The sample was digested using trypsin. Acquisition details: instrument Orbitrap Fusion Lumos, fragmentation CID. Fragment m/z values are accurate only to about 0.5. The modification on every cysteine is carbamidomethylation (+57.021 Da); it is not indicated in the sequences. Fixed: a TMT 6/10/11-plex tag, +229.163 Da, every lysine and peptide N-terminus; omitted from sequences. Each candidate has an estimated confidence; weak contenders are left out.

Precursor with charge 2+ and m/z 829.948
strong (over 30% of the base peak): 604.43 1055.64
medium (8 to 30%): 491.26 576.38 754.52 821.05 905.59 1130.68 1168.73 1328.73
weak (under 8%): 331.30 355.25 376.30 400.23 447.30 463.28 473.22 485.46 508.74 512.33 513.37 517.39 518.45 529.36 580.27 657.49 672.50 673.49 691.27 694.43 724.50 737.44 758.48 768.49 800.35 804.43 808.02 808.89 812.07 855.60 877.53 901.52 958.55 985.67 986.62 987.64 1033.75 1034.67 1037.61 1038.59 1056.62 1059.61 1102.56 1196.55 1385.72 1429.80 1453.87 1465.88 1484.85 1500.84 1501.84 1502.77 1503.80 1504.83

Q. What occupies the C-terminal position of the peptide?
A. Arginine, i.e. R.

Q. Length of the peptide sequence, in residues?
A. The peptide is 14 residues long.

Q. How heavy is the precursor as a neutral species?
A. That works out to 1657.881 Da: (m/z − 1.00728) × 2.

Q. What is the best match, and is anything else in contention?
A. TCIPGFPGAPSAVR
Posterior probability: 0.99
Lower-ranked matches: none in contention

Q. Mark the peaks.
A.
m/z 331.30: b1
m/z 463.28: a2
m/z 473.22: b2-H2O
m/z 491.26: b2
m/z 512.33: y5-NH3
m/z 529.36: y5
m/z 576.38: a3
m/z 604.43: b3
m/z 673.49: a4
m/z 737.44: y8-NH3
m/z 754.52: y8
m/z 758.48: b5
m/z 821.05: prec-H2O^2
m/z 877.53: a6
m/z 901.52: y9
m/z 905.59: b6
m/z 958.55: y10
m/z 1037.61: y11-H2O
m/z 1055.64: y11
m/z 1056.62: y11 isotope
m/z 1059.61: b8
m/z 1130.68: b9
m/z 1168.73: y12
m/z 1328.73: y13
m/z 1484.85: b13

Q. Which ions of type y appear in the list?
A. y5, y8, y9, y10, y11, y12 and y13.

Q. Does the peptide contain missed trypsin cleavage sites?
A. There are none.